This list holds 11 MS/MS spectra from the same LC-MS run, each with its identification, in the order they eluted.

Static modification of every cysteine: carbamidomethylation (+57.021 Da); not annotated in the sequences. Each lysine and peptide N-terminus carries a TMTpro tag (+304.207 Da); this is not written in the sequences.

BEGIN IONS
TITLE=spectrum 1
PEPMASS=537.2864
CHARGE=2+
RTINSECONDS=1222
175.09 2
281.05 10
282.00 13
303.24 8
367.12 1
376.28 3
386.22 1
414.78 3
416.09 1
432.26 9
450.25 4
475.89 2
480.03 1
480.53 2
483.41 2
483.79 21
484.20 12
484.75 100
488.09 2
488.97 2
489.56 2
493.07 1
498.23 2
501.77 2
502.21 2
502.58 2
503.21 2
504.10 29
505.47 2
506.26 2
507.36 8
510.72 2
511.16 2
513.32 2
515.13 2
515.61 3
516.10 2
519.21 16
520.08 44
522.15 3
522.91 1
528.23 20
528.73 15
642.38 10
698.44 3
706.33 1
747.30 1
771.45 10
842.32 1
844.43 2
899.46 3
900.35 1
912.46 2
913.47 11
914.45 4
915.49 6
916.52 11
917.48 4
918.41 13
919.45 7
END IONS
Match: AHEEGAR
Conf.: very strong, 99%
Bond coverage: 6 of 6
Matched peaks: 281.05 = y5²⁺, 303.24 = y3, 376.28 = b1, 414.78 = b5²⁺, 432.26 = y4, 450.25 = b6²⁺, 513.32 = b2, 528.23 = prec-H2O²⁺, 642.38 = b3, 698.44 = y6, 771.45 = b4, 899.46 = b6, 900.35 = b6 isotope

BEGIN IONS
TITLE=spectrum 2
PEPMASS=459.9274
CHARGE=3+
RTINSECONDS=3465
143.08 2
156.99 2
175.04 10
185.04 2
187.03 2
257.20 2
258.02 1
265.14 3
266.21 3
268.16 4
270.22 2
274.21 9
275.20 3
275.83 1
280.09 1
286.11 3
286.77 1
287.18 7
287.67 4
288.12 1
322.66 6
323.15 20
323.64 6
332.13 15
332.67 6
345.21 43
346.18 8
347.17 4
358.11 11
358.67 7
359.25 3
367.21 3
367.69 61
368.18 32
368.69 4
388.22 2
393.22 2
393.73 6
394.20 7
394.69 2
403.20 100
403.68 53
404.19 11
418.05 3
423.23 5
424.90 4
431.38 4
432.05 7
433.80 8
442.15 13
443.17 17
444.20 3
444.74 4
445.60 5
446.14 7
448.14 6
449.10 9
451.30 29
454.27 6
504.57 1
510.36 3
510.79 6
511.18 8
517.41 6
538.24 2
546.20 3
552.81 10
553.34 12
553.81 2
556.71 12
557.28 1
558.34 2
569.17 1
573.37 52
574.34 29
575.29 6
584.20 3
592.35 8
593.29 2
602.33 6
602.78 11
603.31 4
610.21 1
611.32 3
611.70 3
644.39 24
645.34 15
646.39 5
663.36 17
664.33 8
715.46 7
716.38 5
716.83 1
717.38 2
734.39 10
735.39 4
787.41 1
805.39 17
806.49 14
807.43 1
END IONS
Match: DATAAAIDAVR
Conf.: very strong, 99%
Bond coverage: 7 of 10
Matched peaks: 175.04 = y1, 274.21 = y2, 287.18 = y5²⁺, 323.15 = y6²⁺, 332.13 = b4²⁺, 345.21 = y3, 358.11 = y7²⁺, 367.69 = b5²⁺, 393.73 = y8²⁺, 403.20 = b6²⁺, 442.15 = y4-H2O, 443.17 = y4-NH3, 552.81 = b9²⁺, 573.37 = y5, 592.35 = b3, 602.78 = b10²⁺, 644.39 = y6, 663.36 = b4, 664.33 = b4 isotope, 715.46 = y7, 734.39 = b5, 735.39 = b5 isotope, 805.39 = b6

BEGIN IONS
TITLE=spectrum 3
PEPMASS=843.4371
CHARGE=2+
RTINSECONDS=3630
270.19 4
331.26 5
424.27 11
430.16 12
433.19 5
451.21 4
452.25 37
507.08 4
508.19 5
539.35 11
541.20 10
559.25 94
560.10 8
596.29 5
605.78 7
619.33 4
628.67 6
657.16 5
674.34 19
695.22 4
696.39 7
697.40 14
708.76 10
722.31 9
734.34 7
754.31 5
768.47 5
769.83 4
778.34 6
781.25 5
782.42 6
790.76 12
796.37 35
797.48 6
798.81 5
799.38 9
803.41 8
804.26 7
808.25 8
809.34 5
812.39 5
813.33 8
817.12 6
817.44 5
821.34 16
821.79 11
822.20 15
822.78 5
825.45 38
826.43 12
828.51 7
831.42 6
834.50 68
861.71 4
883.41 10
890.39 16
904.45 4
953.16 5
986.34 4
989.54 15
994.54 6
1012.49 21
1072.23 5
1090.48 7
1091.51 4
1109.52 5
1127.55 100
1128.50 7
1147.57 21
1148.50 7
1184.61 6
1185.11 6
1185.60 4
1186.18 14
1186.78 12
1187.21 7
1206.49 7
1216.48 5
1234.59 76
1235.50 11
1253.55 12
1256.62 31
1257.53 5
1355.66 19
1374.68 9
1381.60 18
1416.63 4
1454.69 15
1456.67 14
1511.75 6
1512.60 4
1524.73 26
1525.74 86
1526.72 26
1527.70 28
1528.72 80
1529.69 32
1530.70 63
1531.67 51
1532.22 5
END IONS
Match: FSGTVSEDEVVGR
Conf.: very strong, 99%
Bond coverage: 12 of 12
Matched peaks: 331.26 = y3, 424.27 = a1, 430.16 = y4, 452.25 = b1, 539.35 = b2, 559.25 = y5, 560.10 = y5 isotope, 596.29 = b3, 674.34 = y6, 697.40 = b4, 768.47 = a5, 778.34 = b5-H2O, 796.37 = b5, 797.48 = b5 isotope, 803.41 = y7, 834.50 = prec-H2O²⁺, 883.41 = b6, 890.39 = y8, 989.54 = y9, 994.54 = b7-H2O, 1012.49 = b7, 1090.48 = y10, 1091.51 = y10 isotope, 1109.52 = b8-H2O, 1127.55 = b8, 1128.50 = b8 isotope, 1147.57 = y11, 1148.50 = y11 isotope, 1216.48 = y12-H2O, 1234.59 = y12, 1235.50 = y12 isotope, 1256.62 = b9, 1257.53 = b9 isotope, 1355.66 = b10, 1454.69 = b11, 1511.75 = b12, 1512.60 = b12 isotope

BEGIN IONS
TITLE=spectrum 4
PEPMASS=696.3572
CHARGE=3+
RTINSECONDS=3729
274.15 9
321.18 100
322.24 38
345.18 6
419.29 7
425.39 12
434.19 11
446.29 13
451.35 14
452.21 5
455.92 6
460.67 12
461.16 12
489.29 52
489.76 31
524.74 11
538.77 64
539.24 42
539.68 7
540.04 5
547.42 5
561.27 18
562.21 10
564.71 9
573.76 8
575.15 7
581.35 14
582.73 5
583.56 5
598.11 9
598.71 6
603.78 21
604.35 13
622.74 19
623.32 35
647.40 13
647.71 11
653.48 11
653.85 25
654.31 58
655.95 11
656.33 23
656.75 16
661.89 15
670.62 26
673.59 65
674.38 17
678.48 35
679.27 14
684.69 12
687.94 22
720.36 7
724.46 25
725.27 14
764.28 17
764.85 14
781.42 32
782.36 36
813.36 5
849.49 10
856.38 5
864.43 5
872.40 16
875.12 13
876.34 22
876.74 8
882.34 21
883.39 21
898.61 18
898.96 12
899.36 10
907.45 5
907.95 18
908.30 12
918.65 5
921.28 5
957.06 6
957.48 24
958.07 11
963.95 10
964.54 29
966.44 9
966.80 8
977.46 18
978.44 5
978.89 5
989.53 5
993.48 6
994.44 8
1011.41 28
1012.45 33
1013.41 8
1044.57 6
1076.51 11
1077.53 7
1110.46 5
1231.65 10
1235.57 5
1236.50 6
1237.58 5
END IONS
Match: STNLEAGVETGYDTAVR
Conf.: strong, 90%
Bond coverage: 12 of 16
Matched peaks: 274.15 = y2, 345.18 = y3, 446.29 = y4, 489.29 = b7²⁺, 538.77 = b8²⁺, 561.27 = y5, 654.31 = b10²⁺, 673.59 = b11-H2O²⁺, 684.69 = y13²⁺, 720.36 = b4, 724.46 = y6, 725.27 = y6 isotope, 764.28 = y7-NH3 or b12²⁺, 781.42 = y7, 849.49 = b5, 864.43 = y8-H2O, 882.34 = y8, 898.61 = b15-H2O²⁺, 907.45 = b15²⁺, 957.06 = b16²⁺, 977.46 = b7, 978.44 = b7 isotope, 993.48 = y9-H2O, 1011.41 = y9, 1076.51 = b8, 1077.53 = b8 isotope, 1110.46 = y10

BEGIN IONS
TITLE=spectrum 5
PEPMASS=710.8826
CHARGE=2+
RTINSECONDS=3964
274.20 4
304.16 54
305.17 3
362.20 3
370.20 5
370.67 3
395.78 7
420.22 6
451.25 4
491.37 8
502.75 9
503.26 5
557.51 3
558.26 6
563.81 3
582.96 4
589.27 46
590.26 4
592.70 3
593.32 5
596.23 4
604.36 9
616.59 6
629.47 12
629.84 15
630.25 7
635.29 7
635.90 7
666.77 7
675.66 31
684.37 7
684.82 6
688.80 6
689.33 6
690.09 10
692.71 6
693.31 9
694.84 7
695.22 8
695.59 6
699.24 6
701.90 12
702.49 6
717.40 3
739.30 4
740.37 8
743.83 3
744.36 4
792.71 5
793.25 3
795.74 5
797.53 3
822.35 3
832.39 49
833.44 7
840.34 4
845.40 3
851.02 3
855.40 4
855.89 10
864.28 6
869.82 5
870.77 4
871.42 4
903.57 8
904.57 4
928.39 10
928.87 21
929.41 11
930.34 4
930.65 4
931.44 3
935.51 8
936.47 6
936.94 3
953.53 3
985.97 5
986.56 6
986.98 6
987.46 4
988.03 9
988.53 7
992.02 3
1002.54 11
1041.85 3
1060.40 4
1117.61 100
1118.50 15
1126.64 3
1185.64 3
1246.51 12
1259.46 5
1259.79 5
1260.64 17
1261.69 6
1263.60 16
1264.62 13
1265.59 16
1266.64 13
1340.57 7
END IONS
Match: GELLDAVDER
Conf.: very strong, 99%
Bond coverage: 9 of 9
Matched peaks: 304.16 = y2, 362.20 = b1, 491.37 = b2, 589.27 = y5, 590.26 = y5 isotope, 604.36 = b3, 701.90 = prec-H2O²⁺, 717.40 = b4, 832.39 = b5, 833.44 = b5 isotope, 903.57 = b6, 904.57 = b6 isotope, 1002.54 = b7, 1117.61 = b8, 1118.50 = b8 isotope, 1246.51 = b9

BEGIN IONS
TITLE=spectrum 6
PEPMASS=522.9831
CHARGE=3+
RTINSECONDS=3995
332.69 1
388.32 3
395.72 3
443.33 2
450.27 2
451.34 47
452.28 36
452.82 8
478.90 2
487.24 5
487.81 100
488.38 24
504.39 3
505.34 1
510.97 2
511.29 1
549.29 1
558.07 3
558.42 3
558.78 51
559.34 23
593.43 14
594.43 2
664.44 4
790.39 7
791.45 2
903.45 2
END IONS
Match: VDAEAIAAAK
Conf.: strong, 90%
Bond coverage: 4 of 9
Matched peaks: 395.72 = b5²⁺, 451.34 = y1, 487.81 = b7²⁺, 504.39 = y2-H2O, 505.34 = y2-H2O isotope, 558.78 = b9²⁺, 593.43 = y3, 594.43 = y3 isotope, 664.44 = y4, 790.39 = b5, 791.45 = b5 isotope, 903.45 = b6

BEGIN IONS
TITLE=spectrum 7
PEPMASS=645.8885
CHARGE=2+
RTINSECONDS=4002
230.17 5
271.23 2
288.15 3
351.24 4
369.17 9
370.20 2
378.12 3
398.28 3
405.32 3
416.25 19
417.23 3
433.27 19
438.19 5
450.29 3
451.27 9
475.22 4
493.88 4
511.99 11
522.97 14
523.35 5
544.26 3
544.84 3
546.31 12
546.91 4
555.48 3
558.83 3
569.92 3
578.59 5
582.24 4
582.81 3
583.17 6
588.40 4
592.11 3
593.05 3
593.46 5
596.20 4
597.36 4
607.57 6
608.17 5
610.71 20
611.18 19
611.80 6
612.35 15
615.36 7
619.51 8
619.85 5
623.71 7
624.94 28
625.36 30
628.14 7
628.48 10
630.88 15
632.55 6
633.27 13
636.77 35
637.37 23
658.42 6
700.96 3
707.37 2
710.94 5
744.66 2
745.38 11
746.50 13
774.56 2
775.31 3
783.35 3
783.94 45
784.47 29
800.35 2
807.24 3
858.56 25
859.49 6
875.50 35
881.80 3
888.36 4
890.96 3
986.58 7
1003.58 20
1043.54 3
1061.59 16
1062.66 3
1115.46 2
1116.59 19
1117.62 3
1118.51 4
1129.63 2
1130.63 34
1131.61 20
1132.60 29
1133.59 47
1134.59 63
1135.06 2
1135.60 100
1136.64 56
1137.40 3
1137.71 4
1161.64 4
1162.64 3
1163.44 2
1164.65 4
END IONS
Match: QLSLEQLR
Conf.: very strong, 99%
Bond coverage: 7 of 7
Matched peaks: 288.15 = y2, 398.28 = y3-H2O, 405.32 = a1, 416.25 = y3, 417.23 = y3 isotope, 433.27 = b1, 546.31 = b2, 615.36 = b3-H2O, 633.27 = b3, 636.77 = prec-H2O²⁺, 658.42 = y5, 745.38 = y6, 746.50 = b4, 858.56 = y7, 859.49 = y7 isotope, 875.50 = b5, 986.58 = b6-NH3, 1003.58 = b6, 1116.59 = b7, 1117.62 = b7 isotope

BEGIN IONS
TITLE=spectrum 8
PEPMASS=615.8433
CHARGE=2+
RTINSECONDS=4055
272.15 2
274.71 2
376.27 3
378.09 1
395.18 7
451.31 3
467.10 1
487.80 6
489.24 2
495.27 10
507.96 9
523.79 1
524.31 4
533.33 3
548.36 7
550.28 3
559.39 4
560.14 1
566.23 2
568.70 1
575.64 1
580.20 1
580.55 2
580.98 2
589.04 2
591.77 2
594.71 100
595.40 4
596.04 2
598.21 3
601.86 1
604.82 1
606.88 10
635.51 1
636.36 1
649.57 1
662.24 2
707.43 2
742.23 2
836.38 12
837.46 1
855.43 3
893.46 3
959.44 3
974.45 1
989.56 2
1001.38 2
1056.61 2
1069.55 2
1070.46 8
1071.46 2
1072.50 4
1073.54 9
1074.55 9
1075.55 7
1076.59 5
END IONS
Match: ALFAEGYR
Conf.: strong, 90%
Bond coverage: 6 of 7
Matched peaks: 376.27 = b1, 395.18 = y3, 524.31 = y4, 595.40 = y5, 606.88 = prec-H2O²⁺, 836.38 = b5, 855.43 = y7, 893.46 = b6, 1056.61 = b7

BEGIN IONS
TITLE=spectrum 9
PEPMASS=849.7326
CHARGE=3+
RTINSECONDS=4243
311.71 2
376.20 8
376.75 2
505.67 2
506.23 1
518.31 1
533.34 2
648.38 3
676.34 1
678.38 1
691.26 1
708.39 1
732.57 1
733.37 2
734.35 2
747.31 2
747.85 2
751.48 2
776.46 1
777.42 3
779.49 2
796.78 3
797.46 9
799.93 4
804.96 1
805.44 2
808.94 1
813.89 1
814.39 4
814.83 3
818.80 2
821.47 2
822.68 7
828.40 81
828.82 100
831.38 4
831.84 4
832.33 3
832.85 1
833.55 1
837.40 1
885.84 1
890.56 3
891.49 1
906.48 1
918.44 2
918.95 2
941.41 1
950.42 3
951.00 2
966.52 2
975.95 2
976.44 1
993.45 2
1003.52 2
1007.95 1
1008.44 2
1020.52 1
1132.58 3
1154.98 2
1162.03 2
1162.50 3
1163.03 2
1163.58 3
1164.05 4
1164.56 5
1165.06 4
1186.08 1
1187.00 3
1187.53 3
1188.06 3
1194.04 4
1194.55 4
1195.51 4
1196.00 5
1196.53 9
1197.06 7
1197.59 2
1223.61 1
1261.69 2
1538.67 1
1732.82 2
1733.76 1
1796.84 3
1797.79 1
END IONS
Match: LDDELLEEM(+15.99)ESGDESGFRR
Conf.: strong, 90%
Bond coverage: 9 of 18
Matched peaks: 376.20 = y6²⁺, 505.67 = y9²⁺, 648.38 = b3, 777.42 = b4, 890.56 = b5, 891.49 = b5 isotope, 950.42 = y16²⁺, 993.45 = y9-NH3, 1003.52 = b6, 1132.58 = b7, 1187.00 = b18²⁺, 1261.69 = b8, 1796.84 = b13, 1797.79 = b13 isotope

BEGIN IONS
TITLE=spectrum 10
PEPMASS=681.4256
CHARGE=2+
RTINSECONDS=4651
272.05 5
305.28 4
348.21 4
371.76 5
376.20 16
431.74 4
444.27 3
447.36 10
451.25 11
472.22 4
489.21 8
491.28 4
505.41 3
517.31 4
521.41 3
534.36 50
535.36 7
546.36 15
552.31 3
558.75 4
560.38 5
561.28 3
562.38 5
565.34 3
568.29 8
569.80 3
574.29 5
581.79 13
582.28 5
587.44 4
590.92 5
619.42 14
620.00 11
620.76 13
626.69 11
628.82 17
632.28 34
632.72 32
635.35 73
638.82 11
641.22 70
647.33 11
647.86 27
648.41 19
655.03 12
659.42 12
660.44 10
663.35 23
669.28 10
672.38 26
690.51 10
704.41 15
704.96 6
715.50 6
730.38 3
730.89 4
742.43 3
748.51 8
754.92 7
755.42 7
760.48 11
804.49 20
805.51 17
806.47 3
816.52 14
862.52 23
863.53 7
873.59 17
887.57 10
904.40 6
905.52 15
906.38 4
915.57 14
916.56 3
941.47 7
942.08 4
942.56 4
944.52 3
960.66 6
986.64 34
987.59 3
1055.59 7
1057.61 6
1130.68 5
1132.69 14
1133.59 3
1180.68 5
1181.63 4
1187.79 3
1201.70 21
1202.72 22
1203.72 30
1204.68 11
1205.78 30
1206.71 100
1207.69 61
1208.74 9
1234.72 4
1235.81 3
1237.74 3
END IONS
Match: AAVTLISLGGR
Conf.: strong, 90%
Bond coverage: 9 of 10
Matched peaks: 348.21 = a1, 376.20 = b1, 447.36 = b2, 472.22 = y5-NH3, 489.21 = y5, 546.36 = b3, 619.42 = a4, 647.33 = b4, 672.38 = prec-H2O²⁺, 715.50 = y7, 742.43 = b5-H2O, 760.48 = b5, 816.52 = y8, 873.59 = b6, 915.57 = y9, 916.56 = y9 isotope, 960.66 = b7, 986.64 = y10, 987.59 = y10 isotope, 1055.59 = b8-H2O, 1130.68 = b9, 1187.79 = b10

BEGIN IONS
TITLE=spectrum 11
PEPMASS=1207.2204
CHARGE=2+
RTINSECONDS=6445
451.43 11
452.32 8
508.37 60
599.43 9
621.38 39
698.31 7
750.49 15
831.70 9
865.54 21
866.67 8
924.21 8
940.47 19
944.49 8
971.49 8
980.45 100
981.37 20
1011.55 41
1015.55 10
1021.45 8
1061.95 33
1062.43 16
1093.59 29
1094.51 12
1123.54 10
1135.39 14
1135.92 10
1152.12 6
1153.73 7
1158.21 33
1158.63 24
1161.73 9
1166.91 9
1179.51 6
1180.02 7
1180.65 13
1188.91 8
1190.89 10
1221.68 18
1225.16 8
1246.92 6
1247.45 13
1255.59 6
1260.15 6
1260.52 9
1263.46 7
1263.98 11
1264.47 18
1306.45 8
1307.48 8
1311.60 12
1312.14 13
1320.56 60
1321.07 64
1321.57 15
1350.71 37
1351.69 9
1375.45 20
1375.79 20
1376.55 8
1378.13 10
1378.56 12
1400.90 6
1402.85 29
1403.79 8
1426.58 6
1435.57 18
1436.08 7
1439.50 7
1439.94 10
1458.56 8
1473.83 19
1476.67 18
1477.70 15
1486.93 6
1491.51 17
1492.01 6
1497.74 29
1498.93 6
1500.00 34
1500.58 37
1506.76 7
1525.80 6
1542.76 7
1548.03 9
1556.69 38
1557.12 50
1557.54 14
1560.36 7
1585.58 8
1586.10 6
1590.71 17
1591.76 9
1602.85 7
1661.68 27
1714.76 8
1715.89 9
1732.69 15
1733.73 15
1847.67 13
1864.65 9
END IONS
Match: FFVLEAPSVVLATGGIGK
Conf.: strong, 90%
Bond coverage: 9 of 17
Matched peaks: 451.43 = y1, 508.37 = y2, 599.43 = b2, 621.38 = y3, 698.31 = b3, 940.47 = b5, 1011.55 = b6, 1375.79 = b10-H2O, 1402.85 = y12, 1403.79 = y12 isotope, 1473.83 = y13, 1506.76 = b11, 1602.85 = y14

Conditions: Taxonomy: Streptomyces formicae. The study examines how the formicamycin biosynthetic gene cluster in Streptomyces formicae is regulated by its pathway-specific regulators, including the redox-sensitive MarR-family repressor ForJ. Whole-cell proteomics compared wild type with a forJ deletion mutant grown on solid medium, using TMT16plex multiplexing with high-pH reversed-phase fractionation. Proteins were cut into peptides with trypsin. The measurements used Orbitrap Eclipse as the mass spectrometer and CID for fragmentation. Fragment m/z values are accurate only to about 0.5.